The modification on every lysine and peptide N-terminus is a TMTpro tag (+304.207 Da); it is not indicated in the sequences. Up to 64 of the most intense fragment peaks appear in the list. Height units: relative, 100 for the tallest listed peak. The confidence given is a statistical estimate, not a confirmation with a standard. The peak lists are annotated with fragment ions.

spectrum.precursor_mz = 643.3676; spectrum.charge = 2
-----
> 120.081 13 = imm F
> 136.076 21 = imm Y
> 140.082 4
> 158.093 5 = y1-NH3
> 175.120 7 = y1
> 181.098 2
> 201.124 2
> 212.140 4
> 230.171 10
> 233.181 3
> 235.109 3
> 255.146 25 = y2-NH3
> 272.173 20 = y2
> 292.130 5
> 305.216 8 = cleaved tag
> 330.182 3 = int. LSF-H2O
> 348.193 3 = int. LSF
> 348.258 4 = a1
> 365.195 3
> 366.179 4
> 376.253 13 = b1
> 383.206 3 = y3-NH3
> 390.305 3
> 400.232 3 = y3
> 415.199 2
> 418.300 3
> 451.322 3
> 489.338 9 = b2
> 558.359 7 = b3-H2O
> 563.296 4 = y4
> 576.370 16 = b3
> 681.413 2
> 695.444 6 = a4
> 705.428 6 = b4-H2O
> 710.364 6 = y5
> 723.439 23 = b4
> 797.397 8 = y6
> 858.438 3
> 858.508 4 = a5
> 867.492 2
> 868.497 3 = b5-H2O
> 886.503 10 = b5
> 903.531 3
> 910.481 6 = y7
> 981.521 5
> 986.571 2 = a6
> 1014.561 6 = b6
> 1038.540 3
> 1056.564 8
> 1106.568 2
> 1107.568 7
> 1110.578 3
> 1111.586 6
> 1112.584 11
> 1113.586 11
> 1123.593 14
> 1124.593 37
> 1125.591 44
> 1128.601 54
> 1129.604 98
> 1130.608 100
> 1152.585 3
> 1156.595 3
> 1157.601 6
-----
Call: ALSFYQPR
Probability correct: 0.99
Next best: nothing close
Mods: only the fixed ones
Formula: C54[13C]7H93N13[15N]2O15
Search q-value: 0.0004
Organism: Mus musculus

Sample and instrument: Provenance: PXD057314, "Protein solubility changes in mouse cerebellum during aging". Derived from Mus musculus. The sample: run type: fraction series; material: cerebellum; fraction: 20. Digestion enzyme: trypsin. Peptides were fragmented with HCD and the spectra were recorded on Orbitrap Exploris 480.